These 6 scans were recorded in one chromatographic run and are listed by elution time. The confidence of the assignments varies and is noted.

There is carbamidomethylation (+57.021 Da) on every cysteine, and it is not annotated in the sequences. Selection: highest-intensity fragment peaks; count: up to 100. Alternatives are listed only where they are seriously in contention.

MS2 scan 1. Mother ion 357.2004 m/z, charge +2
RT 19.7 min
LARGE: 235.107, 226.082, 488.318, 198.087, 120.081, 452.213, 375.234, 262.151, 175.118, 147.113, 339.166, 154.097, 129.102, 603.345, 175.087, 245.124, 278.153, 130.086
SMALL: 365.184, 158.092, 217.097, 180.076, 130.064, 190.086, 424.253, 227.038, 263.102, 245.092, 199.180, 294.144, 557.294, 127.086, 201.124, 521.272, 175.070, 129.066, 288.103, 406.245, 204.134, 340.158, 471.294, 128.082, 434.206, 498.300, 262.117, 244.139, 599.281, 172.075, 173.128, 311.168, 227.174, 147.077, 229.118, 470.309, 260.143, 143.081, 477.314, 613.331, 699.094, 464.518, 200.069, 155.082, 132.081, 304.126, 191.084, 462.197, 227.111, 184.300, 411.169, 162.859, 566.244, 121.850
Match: no reliable match
Observed mass: 712.386 Da

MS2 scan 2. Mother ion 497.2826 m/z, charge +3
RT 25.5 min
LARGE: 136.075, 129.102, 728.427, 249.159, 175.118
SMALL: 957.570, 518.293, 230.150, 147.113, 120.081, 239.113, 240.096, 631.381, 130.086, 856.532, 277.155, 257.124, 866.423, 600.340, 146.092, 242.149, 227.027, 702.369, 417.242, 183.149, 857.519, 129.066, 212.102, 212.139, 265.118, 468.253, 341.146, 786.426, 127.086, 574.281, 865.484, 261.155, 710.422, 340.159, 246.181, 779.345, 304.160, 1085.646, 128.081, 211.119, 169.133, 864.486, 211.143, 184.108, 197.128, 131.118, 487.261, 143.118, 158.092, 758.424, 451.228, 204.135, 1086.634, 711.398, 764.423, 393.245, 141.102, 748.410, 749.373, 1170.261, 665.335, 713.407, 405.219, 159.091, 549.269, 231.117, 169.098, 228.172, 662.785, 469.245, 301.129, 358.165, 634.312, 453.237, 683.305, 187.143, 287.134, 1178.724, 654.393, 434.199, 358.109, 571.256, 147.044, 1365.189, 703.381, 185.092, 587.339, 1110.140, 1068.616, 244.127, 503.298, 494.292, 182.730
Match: YIQQTKPLTLER
Probability correct: 99%
Explained intensity: 56%
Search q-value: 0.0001
From protein: Cleavage and polyadenylation specificity factor subunit 5 (NUDT21, O43809)
Taxon: Homo sapiens
Observed mass: 1488.826 Da
Explained peaks:
imm Y	136.075
y1-NH3	158.092
y1	175.118
PL-CO internal	183.149
PL internal	211.143
TK-H2O internal	212.139
TK internal	230.150
IQ internal	242.149
a2	249.159
QQ internal	257.124
b2	277.155
y2-NH3	287.134
y2	304.160
b3	405.219
y3	417.242
y4	518.293
y5	631.381
b5	634.312
y6-H2O	710.422
y6-NH3	711.398
y6	728.427
y7	856.532
y8	957.570
y9-NH3	1068.616
y9	1085.646

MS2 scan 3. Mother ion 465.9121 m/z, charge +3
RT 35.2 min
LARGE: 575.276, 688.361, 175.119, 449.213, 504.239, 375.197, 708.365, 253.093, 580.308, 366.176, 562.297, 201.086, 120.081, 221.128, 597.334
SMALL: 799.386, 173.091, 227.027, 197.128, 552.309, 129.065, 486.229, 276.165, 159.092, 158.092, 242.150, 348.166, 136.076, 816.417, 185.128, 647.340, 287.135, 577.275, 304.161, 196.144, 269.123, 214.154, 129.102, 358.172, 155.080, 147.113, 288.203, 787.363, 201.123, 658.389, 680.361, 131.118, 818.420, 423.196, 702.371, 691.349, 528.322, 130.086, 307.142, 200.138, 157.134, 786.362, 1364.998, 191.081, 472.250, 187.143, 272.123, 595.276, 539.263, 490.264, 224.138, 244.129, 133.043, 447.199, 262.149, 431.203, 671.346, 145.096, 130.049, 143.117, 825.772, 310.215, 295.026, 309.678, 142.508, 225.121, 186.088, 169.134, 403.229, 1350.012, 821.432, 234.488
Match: HDITLQLAEAER
Probability correct: 99%
Explained intensity: 68%
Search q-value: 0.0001
From protein: Leucine zipper protein 1 (LUZP1, Q86V48)
Taxon: Homo sapiens
Observed mass: 1394.714 Da
Explained peaks:
LA-CO internal	157.134
y1-NH3	158.092
AE-CO internal	173.091
y1	175.119
LA internal	185.128
AE internal	201.086
LQ-CO internal	214.154
LQ internal	242.150
b2	253.093
AEA internal	272.123
y2-NH3	287.135
y2	304.161
b3-H2O	348.166
y3-NH3	358.172
b3	366.176
y3	375.197
b4-H2O	449.213
y4-H2O	486.229
y4	504.239
a5	552.309
b5-H2O	562.297
y5	575.276
b5	580.308
y6	688.361
b6	708.365
y7-NH3	799.386
y7	816.417

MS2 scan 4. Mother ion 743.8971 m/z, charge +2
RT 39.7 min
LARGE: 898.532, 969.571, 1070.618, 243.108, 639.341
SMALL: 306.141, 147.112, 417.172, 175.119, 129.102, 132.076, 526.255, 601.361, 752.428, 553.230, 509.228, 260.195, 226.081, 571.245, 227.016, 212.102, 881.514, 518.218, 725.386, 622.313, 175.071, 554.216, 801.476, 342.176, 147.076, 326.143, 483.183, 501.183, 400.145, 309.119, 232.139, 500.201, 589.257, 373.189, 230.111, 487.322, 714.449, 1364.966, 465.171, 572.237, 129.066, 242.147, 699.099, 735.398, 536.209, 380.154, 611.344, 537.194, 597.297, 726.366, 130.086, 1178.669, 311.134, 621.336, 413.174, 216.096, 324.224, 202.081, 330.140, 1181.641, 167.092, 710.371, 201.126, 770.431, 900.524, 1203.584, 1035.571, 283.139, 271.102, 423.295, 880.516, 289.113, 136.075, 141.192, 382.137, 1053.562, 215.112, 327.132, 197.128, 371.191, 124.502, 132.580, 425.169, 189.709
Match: SSNQTAPSLNNIIK
Probability correct: 99%
Explained intensity: 57%
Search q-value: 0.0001
From protein: Centrosomal protein of 131 kDa (CEP131, Q9UPN4)
Taxon: Homo sapiens
Observed mass: 1485.780 Da
Explained peaks:
y1-H2O	129.102
y1-NH3	130.086
a2	147.076
y1	147.112
b2	175.071
SN internal	202.081
QT-H2O internal	212.102
NQ-CO internal	215.112
QT internal	230.111
NQ internal	243.108
y2	260.195
b3-H2O	271.102
b3	289.113
SNQ internal	330.140
LNN internal	342.176
b4-NH3	400.145
b4	417.172
y4	487.322
b5	518.218
b6-H2O	571.245
b6	589.257
y5	601.361
PSLNNI internal	639.341
y6	714.449
y7	801.476
y8-H2O	880.516
y8-NH3	881.514
y8	898.532
y9	969.571
y10	1070.618
y11-NH3	1181.641

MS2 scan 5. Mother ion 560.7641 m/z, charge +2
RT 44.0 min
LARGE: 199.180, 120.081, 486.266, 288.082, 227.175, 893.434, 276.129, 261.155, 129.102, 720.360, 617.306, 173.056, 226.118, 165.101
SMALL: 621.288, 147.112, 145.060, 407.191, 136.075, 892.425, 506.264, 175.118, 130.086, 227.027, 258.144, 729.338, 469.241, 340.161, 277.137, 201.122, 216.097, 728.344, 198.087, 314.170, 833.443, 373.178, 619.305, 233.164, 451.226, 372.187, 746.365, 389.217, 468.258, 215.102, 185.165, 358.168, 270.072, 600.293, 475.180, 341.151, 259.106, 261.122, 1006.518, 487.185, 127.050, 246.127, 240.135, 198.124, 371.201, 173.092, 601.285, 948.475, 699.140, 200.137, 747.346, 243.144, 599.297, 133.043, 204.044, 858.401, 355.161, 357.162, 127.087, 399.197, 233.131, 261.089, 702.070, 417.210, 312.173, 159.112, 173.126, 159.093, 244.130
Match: DGDIVDVMEK
Probability correct: 99%
Explained intensity: 22%
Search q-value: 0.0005
From protein: Sorbin and SH3 domain-containing protein 1 (SORBS1, Q9BX66)
Taxon: Homo sapiens
Observed mass: 1119.514 Da
Explained peaks:
y1-H2O	129.102
y1-NH3	130.086
a2	145.060
y1	147.112
b2	173.056
y2-H2O	258.144
b3-H2O	270.072
b3	288.082
y3	407.191
y4	506.264
y5	621.288
y6	720.360
y7	833.443
y8	948.475

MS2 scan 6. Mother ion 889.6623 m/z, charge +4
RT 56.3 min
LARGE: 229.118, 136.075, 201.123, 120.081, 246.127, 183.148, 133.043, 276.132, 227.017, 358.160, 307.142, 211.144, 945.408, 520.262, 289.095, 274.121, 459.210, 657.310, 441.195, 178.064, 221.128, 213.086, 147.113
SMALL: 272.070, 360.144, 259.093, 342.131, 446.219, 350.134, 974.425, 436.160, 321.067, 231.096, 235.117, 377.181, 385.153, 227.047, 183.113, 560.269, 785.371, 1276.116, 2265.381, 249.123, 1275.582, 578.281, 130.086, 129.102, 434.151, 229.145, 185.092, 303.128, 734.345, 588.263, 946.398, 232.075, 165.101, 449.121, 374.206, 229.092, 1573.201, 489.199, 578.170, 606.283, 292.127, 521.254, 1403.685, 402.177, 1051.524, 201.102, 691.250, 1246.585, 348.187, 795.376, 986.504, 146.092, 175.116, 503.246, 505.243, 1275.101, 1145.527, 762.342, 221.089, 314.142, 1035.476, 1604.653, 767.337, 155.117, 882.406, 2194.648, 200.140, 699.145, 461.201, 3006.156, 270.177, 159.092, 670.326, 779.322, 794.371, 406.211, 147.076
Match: VEETFQCICCQELVFRPITTVCQHNVCK
Probability correct: 99%
Explained intensity: 39%
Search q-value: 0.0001
From protein: E3 ubiquitin-protein ligase UHRF1 (UHRF1, Q96T88)
Taxon: Homo sapiens
Observed mass: 3554.620 Da
Explained peaks:
imm F	120.081
y1-H2O	129.102
y1-NH3	130.086
imm C(cam)	133.043
y1	147.113
a2	201.123
b2	229.118
y2	307.142
b3	358.160
TFQ internal	377.181
y3	406.211
CIC internal	434.151
b4-H2O	441.195
b4	459.210
y4	520.262
CCQE internal	578.170
a5	578.281
b5-H2O	588.263
b5	606.283
y5	657.310
b6	734.345
y6	785.371
y7	945.408
y16^2	986.504
y9	1145.527
y10	1246.585
y20^2	1275.101

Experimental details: Sample from Homo sapiens. Host proteins taking part in repair of hepatitis B virus relaxed circular DNA into cccDNA were sought with an in vitro repair system. Streptavidin beads carrying biotinylated HBV rcDNA, or beads without rcDNA as control, were incubated with HepG2-NTCP-K7 cell extract, and the bound proteins were identified by mass spectrometry. Sample details: strain: HepG2-NTCP-K7; material: cell extract; time: 5 min; extract: streptavidin bead pull-down, urea elution. Protease for the digest: trypsin. Fragmentation was carried out by HCD, with Orbitrap Exploris 480 as the instrument.